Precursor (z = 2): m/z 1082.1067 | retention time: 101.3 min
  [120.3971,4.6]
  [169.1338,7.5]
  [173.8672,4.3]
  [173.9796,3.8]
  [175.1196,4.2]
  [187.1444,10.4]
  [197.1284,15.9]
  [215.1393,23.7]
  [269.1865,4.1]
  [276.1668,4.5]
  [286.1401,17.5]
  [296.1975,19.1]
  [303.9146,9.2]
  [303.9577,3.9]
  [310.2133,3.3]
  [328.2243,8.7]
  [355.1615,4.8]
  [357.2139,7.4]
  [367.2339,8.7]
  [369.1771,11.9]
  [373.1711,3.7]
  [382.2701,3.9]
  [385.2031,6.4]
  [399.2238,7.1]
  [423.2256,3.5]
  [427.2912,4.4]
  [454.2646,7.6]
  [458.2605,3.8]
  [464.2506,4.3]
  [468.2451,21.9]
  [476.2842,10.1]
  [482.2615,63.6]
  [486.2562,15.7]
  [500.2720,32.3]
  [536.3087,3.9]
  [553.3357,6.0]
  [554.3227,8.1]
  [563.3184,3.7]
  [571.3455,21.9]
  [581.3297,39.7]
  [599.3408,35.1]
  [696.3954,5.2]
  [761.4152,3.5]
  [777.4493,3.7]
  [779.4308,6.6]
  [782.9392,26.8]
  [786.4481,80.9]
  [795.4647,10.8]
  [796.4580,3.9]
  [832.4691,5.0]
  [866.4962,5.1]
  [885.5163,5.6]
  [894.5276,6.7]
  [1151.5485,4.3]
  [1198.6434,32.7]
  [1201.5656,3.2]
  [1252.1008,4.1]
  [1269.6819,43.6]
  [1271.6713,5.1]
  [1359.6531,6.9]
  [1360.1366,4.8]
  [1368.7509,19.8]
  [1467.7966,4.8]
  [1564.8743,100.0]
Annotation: 175.1196 = y1 +R; 276.1668 = y2 +T; 476.2842 = y4 +TV; 786.4481 = y7 +PNV; 885.5163 = y8 +V; 1198.6434 = y11 +DPT; 1269.6819 = y12 +A; 1368.7509 = y13 +V; 1564.8743 = y15 +PV; 782.9392 = y15^2; 832.4691 = y16^2 +V; 215.1393 = b2 +TL; 328.2243 = b3 +L; 500.2720 = b5 +GD; 599.3408 = b6 +V; 696.3954 = b7 +P; 795.4647 = b8 +V; 894.5276 = b9 +V; 197.1284 = b2-18; 310.2133 = b3-18; 367.2339 = b4-18; 482.2615 = b5-18; 581.3297 = b6-18; 777.4493 = b8-18; 187.1444 = a2; 571.3455 = a6; 286.1401 = int(LGD); 296.1975 = int(VPV); 369.1771 = int(GDVP); 399.2238 = int(LLGD)
Best hit: TLLGDVPVVADPTVPNVTVTR
Match confidence: 99%
Competing matches: n/a
Modified residues: none
Share of listed intensity explained: 77%
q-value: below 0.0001
Taxon: Mus musculus
Precursor neutral mass: 2162.199 Da
Residues whose order the peaks leave open: T1-L2, G4-D5, D11-T13, P15-V17, T18-V19

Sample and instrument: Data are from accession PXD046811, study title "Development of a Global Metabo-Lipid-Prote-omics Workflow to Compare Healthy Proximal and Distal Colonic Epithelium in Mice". Species of origin: Mus musculus. Recorded for this sample: genotype: wild type; health: healthy. The protease used was trypsin. For these measurements the instrument was Q Exactive HF-X and fragmentation was done by HCD.